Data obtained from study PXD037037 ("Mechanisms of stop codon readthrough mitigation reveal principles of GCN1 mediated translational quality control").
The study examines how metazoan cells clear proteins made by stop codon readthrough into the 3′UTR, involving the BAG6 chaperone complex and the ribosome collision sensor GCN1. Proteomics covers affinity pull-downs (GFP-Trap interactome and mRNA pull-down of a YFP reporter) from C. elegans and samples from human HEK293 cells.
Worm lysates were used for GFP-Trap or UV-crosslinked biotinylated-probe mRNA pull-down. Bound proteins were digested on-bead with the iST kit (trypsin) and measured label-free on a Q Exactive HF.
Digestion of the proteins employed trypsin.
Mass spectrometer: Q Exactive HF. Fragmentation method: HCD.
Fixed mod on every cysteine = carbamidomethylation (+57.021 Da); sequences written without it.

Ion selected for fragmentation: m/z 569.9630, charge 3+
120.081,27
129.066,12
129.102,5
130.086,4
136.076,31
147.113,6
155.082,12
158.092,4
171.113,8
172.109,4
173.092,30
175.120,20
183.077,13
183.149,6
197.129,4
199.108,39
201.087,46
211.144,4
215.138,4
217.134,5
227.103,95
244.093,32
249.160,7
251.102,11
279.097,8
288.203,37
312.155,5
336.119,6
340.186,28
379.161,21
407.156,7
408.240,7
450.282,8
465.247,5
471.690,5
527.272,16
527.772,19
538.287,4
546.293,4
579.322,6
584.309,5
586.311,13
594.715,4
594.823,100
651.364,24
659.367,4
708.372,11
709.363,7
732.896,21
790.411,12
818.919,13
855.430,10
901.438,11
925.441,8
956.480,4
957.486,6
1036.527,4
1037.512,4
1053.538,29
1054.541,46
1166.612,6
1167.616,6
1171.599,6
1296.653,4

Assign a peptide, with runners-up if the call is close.
AGDYIPFERLEELR, probability 0.99

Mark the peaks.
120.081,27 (imm F)
129.066,12 (b2)
129.102,5 (?)
130.086,4 (?)
136.076,31 (imm Y)
147.113,6 (?)
155.082,12 (?)
158.092,4 (y1-NH3)
171.113,8 (?)
172.109,4 (?)
173.092,30 (?)
175.120,20 (y1)
183.077,13 (?)
183.149,6 (?)
197.129,4 (?)
199.108,39 (?)
201.087,46 (?)
211.144,4 (?)
215.138,4 (?)
217.134,5 (?)
227.103,95 (?)
244.093,32 (b3)
249.160,7 (?)
251.102,11 (?)
279.097,8 (?)
288.203,37 (y2)
312.155,5 (?)
336.119,6 (int(GDY))
340.186,28 (?)
379.161,21 (a4)
407.156,7 (b4)
408.240,7 (y6^2)
450.282,8 (?)
465.247,5 (?)
471.690,5 (?)
527.272,16 (y12^3)
527.772,19 (?)
538.287,4 (?)
546.293,4 (y4)
579.322,6 (?)
584.309,5 (?)
586.311,13 (y9-NH3^2)
594.715,4 (?)
594.823,100 (y9^2)
651.364,24 (y10^2)
659.367,4 (y5)
708.372,11 (?)
709.363,7 (?)
732.896,21 (y11^2)
790.411,12 (y12^2)
818.919,13 (y13^2)
855.430,10 (?)
901.438,11 (?)
925.441,8 (?)
956.480,4 (?)
957.486,6 (?)
1036.527,4 (?)
1037.512,4 (?)
1053.538,29 (?)
1054.541,46 (?)
1166.612,6 (?)
1167.616,6 (?)
1171.599,6 (y9-NH3)
1296.653,4 (?)